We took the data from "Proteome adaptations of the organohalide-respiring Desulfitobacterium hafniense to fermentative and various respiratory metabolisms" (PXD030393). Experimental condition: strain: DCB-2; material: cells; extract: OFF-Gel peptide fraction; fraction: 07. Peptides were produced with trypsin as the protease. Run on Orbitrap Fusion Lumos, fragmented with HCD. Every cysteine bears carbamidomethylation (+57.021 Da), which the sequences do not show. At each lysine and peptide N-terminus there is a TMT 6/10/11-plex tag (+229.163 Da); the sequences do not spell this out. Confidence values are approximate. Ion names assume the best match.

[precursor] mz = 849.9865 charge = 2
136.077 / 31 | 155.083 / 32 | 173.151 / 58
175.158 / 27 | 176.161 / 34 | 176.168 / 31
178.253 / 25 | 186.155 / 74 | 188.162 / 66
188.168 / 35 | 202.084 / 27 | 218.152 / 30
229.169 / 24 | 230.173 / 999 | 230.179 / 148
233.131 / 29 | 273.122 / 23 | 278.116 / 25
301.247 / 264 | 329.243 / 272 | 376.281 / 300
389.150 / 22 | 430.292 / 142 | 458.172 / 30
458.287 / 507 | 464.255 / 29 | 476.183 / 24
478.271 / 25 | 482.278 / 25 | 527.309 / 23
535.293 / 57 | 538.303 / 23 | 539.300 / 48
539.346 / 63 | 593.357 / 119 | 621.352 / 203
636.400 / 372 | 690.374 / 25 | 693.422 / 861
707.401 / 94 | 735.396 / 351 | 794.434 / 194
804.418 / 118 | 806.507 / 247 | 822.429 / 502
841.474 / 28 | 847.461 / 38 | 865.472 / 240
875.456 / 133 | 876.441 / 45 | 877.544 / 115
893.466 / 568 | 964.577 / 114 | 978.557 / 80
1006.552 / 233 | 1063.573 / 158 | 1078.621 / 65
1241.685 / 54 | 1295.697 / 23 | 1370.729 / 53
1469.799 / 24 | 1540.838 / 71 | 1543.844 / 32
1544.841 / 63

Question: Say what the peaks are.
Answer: 136.077: imm. Y; 155.083: internal GP; 202.084: internal NS; 230.173: tag ion; 273.122: internal NSA; 278.116: internal YN; 301.247: a1; 329.243: b1; 376.281: y1; 430.292: a2; 458.287: b2; 539.346: y2; 593.357: a3; 621.352: b3; 636.400: y3; 693.422: y4; 707.401: a4; 735.396: b4; 794.434: a5; 804.418: b5-H2O; 806.507: y5; 822.429: b5; 841.474: precursor-NH3++; 865.472: a6; 875.456: b6-H2O; 876.441: b6-NH3; 877.544: y6; 893.466: b6; 964.577: y7; 978.557: a7; 1006.552: b7; 1063.573: b8; 1078.621: y8; 1241.685: y9; 1370.729: y10

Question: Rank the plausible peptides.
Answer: VEYNSAIGPYK (almost certain, 99%)